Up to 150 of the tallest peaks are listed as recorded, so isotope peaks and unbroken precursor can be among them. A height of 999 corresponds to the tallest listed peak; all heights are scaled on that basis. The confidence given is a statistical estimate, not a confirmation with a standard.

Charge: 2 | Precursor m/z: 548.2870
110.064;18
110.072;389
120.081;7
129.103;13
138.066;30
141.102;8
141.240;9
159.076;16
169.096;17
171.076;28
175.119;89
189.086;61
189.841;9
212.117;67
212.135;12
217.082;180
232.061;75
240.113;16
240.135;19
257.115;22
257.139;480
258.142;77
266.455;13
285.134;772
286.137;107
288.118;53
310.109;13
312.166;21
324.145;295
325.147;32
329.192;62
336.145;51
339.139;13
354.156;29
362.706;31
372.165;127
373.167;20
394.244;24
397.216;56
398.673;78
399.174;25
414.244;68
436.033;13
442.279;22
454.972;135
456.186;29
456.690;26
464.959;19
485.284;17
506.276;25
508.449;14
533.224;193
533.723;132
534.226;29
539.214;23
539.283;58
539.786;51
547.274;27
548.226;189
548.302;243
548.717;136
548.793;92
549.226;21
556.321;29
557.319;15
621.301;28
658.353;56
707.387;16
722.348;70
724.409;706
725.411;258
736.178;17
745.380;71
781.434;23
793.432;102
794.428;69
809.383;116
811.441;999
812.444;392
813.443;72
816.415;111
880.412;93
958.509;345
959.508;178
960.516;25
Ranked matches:
1. HFSPAAAPAAR | 0.99
Chemical formula: C49H74N16O13
Explained intensity: 63%
Cleavages seen: 7 of 10
Protein's organism: Homo sapiens
Order not shown by the fragments: P4-A5, P8-A10
Assigned peaks: 110.072 H immonium | 120.081 F immonium | 141.102 internal PA-CO | 169.096 internal PA | 175.119 y1 | 240.135 internal PAA | 257.139 a2 | 258.142 a2 isotope | 285.134 b2 | 286.137 b2 isotope | 354.156 b3-H2O | 362.706 y8^2 | 372.165 b3 | 373.167 b3 isotope | 397.216 y4-NH3 | 414.244 y4 | 485.284 y5 | 539.283 precursor-H2O^2 | 539.786 precursor-H2O^2 isotope | 556.321 y6 | 557.319 y6 isotope | 707.387 y8-NH3 | 724.409 y8 | 725.411 y8 isotope | 793.432 y9-H2O | 811.441 y9 | 812.444 y9 isotope | 813.443 y9 2nd isotope | 958.509 y10 | 959.508 y10 isotope | 960.516 y10 2nd isotope
Probably mixed in: TDASTDLAM(ox)R, 2+, precursor 548.75. Ions: 217.082 b2 | 288.118 b3 | 506.276 y4 | 621.301 y5 | 722.348 y6 | 809.383 y7 | 880.412 y8

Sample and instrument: Source organism: Homo sapiens. Fragmentation by HCD.